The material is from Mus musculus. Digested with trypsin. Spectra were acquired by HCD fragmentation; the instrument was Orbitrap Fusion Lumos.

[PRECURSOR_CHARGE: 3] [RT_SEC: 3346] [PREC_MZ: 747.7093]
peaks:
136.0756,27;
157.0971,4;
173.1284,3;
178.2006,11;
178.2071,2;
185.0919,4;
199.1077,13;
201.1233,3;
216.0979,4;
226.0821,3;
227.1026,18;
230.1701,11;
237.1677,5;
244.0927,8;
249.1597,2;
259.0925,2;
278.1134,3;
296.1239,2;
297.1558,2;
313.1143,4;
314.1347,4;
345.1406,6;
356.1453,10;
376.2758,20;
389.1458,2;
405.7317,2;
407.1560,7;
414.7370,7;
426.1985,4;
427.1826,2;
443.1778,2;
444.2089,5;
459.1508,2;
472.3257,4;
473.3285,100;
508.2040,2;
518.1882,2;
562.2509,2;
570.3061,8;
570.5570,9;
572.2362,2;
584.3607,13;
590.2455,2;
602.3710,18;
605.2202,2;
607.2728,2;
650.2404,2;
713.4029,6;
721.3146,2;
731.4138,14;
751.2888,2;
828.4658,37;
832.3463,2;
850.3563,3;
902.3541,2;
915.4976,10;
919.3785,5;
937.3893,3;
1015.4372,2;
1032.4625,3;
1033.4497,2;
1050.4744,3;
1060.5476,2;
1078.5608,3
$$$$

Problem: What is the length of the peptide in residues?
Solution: 17 residues.

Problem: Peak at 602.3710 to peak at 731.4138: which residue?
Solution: The separation is 129.0428, consistent with glutamate (E) at residue mass 129.0426.

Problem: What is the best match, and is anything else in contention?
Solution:
* VTNEYNESLLYSPEEPK[+229.1629] - 0.99

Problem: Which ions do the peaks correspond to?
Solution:
136.08: imm Y
157.10: SP-CO internal
173.13: a2
185.09: SP internal
199.11: PE-CO internal
201.12: b2
216.10: TN internal
226.08: NE-H2O internal
227.10: PE internal
230.17: whole tag
237.17: y2^2
244.09: NE internal
259.09: EE internal
278.11: YN internal
296.12: SPE-H2O internal
297.16: b3-H2O
314.13: SPE internal
345.14: TNE internal
356.15: PEE internal
376.28: y1
389.15: NEY-H2O internal
405.73: y5-H2O^2
407.16: NEY internal
414.74: y5^2
426.20: b4-H2O
427.18: b4-NH3
443.18: SPEE internal
444.21: b4
473.33: y2
508.20: TNEY internal
584.36: y3-H2O
590.25: b5-NH3
602.37: y3
607.27: b5
713.40: y4-H2O
721.31: b6
731.41: y4
828.47: y5
832.35: b7-H2O
850.36: b7
915.50: y6
919.38: b8-H2O
937.39: b8
1032.46: b9-H2O
1033.45: b9-NH3
1050.47: b9
1060.55: y7-H2O
1078.56: y7

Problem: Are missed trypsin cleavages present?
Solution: There are none.

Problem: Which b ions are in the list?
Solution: b2, b4, b5, b6, b7, b8 and b9.

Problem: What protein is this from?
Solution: NAD kinase 2, mitochondrial (Nadk2, Q8C5H8), residues 366 to 382.